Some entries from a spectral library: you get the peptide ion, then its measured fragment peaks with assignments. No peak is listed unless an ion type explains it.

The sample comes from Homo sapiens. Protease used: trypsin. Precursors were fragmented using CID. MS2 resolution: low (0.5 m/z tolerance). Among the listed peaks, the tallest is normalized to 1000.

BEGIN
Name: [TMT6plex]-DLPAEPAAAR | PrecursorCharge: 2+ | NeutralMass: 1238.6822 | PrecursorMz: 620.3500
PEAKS
345.24  496 "b(1)"
430.30  145 "a(2)"
458.27  387 "b(2)"
459.14  65 "b(2) isotope"
468.34  45 "y(5)-17"
485.31  889 "y(5)"
486.33  178 "y(5) isotope"
555.38  86 "b(3)"
597.30  62 "y(6)-17"
611.51  486 "parent-18(2+)"
626.32  93 "b(4)"
685.47  83 "y(7)"
727.38  94 "a(5)"
755.38  1000 "b(5)"
756.34  275 "b(5) isotope"
765.38  119 "y(8)-17"
782.41  803 "y(8)"
783.39  211 "y(8) isotope"
895.47  323 "y(9)"
896.47  135 "y(9) isotope"
923.46  60 "b(7)"
994.49  121 "b(8)"
1037.61  50 "a(9)"
1065.54  124 "b(9)"
1066.61  41 "b(9) isotope"
END
Confidence: 0.99

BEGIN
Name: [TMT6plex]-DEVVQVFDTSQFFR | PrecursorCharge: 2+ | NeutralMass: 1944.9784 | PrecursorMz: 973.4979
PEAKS
345.24  136 "b(1)"
474.24  379 "b(2)"
573.32  355 "b(3)"
672.35  377 "b(4)"
785.43  1000 "y(6)"
786.43  217 "y(6) isotope"
800.35  540 "b(5)"
899.44  498 "b(6)"
964.72  526 "parent-18(2+)"
1046.52  185 "b(7)"
1047.42  466 "y(8)"
1048.56  139 "y(8) isotope"
1161.51  843 "b(8)"
1162.50  280 "b(8) isotope"
1257.57  182 "y(10)-17"
1274.50  322 "y(10)"
1275.60  155 "y(10) isotope"
1373.66  407 "y(11)"
1374.57  174 "y(11) isotope"
1472.69  188 "y(12)"
1601.74  167 "y(13)"
END
Confidence: 0.99

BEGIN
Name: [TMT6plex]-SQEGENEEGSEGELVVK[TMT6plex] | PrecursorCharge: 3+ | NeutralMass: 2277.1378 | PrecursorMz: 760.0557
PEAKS
376.31  301 "y(1)"
377.32  49 "y(1) isotope"
475.38  441 "y(2)"
476.38  136 "y(2) isotope"
574.44  199 "y(3) or b(3)"
687.57  61 "y(4)"
688.50  20 "y(4) isotope"
742.51  101 "b(5)-18"
743.43  266 "b(5)-17"
744.42  52 "b(5)-17 isotope"
796.59  196 "b(13)(2+)"
853.09  457 "y(14)(2+) or b(14)(2+)"
873.66  26 "y(6)"
874.43  27 "b(6)"
902.65  1000 "b(15)(2+)"
952.18  511 "b(16)(2+)"
1003.41  43 "b(7)"
1132.51  61 "b(8)"
1133.49  49 "b(8) isotope"
1405.48  23 "b(11)"
END
Confidence: 0.99

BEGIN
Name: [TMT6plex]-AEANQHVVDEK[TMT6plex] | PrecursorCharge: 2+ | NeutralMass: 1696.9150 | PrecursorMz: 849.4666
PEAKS
376.40  430 "y(1)"
430.28  165 "b(2)"
505.37  1000 "y(2)"
506.43  85 "y(2) isotope"
615.31  112 "b(4)"
620.30  339 "y(3)"
621.30  83 "y(3) isotope"
719.47  443 "y(4)"
720.32  133 "y(4) isotope"
743.33  313 "b(5)"
744.18  84 "b(5) isotope"
818.48  347 "y(5)"
819.45  178 "y(5) isotope"
880.44  275 "b(6)"
881.47  105 "b(6) isotope"
955.56  253 "y(6)"
979.48  427 "b(7)"
980.53  94 "b(7) isotope"
1066.64  74 "y(7)-17"
1078.56  259 "b(8)"
1175.55  71 "b(9)-18"
1176.62  98 "b(9)-17"
1193.57  796 "b(9)"
1194.62  293 "b(9) isotope"
1197.61  114 "y(8)"
1268.68  214 "y(9)"
1322.72  94 "b(10)"
1323.60  89 "b(10) isotope"
END
Confidence: 0.99

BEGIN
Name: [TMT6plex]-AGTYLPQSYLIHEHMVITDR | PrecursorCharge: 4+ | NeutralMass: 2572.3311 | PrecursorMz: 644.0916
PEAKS
504.41  22 "y(4)"
607.85  101 "y(15)-18(3+)"
613.88  1000 "y(15)(3+)"
622.31  189 "b(4)"
623.27  85 "b(4) isotope"
734.35  22 "y(6)"
735.41  310 "b(5)"
736.38  145 "b(5) isotope"
764.07  51 "y(12)(2+)"
807.57  147 "y(13)(2+)"
920.15  426 "y(15)(2+)"
END
Confidence: 0.99